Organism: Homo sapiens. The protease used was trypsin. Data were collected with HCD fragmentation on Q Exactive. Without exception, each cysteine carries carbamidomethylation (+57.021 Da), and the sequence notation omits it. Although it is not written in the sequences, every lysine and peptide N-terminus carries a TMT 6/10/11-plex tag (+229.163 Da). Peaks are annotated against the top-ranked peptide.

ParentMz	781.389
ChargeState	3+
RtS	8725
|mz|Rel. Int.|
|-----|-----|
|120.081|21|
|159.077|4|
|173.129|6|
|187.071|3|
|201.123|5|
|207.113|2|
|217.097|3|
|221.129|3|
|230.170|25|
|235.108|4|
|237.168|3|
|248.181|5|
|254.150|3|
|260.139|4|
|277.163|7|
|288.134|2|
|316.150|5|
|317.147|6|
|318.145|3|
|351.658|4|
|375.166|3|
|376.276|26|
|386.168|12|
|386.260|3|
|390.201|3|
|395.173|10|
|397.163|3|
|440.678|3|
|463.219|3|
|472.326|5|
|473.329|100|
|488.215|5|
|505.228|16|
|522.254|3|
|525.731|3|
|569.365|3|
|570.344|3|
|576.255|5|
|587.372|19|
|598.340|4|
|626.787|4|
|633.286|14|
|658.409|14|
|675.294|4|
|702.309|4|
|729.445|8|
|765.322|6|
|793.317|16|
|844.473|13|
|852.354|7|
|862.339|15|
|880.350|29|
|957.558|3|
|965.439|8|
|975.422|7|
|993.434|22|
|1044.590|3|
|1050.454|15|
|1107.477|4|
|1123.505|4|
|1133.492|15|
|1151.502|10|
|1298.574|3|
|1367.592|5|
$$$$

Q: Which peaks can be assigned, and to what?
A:
mz,ion
376.276,y1
473.329,y2
237.168,y2 2+
587.372,y3
658.409,y4
729.445,y5
844.473,y6
957.558,y7
1044.590,y8
390.201,b1
505.228,b2
633.286,b3
793.317,b4
880.350,b5
993.434,b6
1050.454,b7
1151.502,b8
1298.574,b9
569.365,y3-H2O
570.344,y3-NH3
862.339,b5-H2O
975.422,b6-H2O
1133.492,b8-H2O
1367.592,b10-H2O
765.322,a4
852.354,a5
965.439,a6
1123.505,a8
159.077,internal-GT
173.129,internal-SL-CO
187.071,internal-DA
201.123,internal-SL
207.113,internal-FS-CO
217.097,internal-FS-H2O
235.108,internal-FS
316.150,internal-SLD
463.219,internal-FSLD
120.081,imm(F)
230.170,cleaved tag

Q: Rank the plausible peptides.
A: CDQCSLGTFSLDAANPK
Conf.: 0.99
Close rivals: none found